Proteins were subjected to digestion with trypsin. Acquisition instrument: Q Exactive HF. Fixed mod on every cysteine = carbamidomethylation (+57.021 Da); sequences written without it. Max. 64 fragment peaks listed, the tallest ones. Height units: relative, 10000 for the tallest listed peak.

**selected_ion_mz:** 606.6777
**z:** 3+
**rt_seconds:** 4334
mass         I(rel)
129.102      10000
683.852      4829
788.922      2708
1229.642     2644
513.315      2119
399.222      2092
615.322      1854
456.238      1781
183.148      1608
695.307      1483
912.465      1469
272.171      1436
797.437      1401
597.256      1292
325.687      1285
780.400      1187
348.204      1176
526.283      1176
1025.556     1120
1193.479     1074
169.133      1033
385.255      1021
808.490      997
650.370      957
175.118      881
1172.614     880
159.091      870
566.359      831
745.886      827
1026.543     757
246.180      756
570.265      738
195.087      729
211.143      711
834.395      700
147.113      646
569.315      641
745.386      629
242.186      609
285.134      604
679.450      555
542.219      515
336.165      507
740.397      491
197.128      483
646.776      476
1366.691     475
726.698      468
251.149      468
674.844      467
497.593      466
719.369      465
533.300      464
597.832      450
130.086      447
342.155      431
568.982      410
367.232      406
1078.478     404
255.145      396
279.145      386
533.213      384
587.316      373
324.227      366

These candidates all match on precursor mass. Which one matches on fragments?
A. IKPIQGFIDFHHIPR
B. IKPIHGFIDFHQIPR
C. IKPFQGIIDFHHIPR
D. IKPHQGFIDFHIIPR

Best fit: B
Per candidate, the matched b and y ions number 8 for A, 18 for B, 6 for C and 6 for D.

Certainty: 99%
Peak labels:
y1: 175.12
internal-PI-CO: 183.15
internal-HG: 195.09
internal-PI: 211.14
b2: 242.19
internal-IH: 251.15
y2-NH3: 255.15
y2: 272.17
internal-FH: 285.13
y5++: 325.69
internal-HGF: 342.16
internal-PIH: 348.20
y3: 385.26
y6++: 399.22
y4: 513.32
y13+++: 526.28
y14+++: 568.98
y14+++ isotope: 569.32
y10++: 615.32
y5: 650.37
y11-H2O++: 674.84
y11++: 683.85
y12++: 740.40
y6-NH3: 780.40
y13++: 788.92
y6: 797.44
y7: 912.47
y8: 1025.56
y9: 1172.61
y10: 1229.64
y11: 1366.69